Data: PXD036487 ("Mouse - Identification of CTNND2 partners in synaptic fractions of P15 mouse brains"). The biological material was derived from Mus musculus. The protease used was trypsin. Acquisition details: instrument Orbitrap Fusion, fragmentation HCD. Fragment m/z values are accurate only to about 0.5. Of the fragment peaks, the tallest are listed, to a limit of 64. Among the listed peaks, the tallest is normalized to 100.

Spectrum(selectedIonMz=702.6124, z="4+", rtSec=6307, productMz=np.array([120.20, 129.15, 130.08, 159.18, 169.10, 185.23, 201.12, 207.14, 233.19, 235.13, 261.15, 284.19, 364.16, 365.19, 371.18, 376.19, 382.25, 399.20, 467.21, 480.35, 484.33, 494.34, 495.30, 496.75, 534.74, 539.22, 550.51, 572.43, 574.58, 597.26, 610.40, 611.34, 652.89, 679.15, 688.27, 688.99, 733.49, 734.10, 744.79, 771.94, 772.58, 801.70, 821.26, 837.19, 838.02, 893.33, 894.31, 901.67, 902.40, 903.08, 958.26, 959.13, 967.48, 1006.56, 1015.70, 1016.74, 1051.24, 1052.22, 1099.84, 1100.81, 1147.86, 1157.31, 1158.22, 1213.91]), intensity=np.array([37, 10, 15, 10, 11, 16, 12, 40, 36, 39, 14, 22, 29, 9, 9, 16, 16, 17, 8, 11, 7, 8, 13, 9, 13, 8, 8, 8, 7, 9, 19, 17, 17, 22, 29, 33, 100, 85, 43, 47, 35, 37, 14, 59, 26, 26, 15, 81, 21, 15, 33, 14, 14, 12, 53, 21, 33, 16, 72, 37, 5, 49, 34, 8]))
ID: FSFIDPADIEAIIASEKEVWNREK
Estimated confidence: 0.99
Explained intensity: 60%; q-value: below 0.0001; Source protein: A-kinase anchor protein 9 (Akap9, Q70FJ1); Position in protein: 3526-3549; Species: Mus musculus; Stretches of unproven order: F1-S2, S15-K24
Ion assignments:
- y19+++, 733.49
- y15++, 901.67
- y19++, 1099.84
- y14++, 837.19
- y17++, 1015.70
- y20++, 1157.31
- y20+++, 771.94
- y12++, 744.79
- a2, 207.14
- b2, 235.13
- y13++, 801.70
- Imm-F, 120.20
- y16++, 958.26
- y18++, 1051.24
- b3-H2O, 364.16
- y11++, 688.27
- b8, 893.33
- b5, 610.40
- y10++, 652.89
- b3, 382.25
- b8 isotope, 894.31
- y1-NH3, 130.08
- y13+++, 534.74
- b4, 495.30
- b9, 1006.56
- Imm-W, 159.18
- y1-H2O, 129.15
- b3-H2O isotope, 365.19
- a4, 467.21
- y21++, 1213.91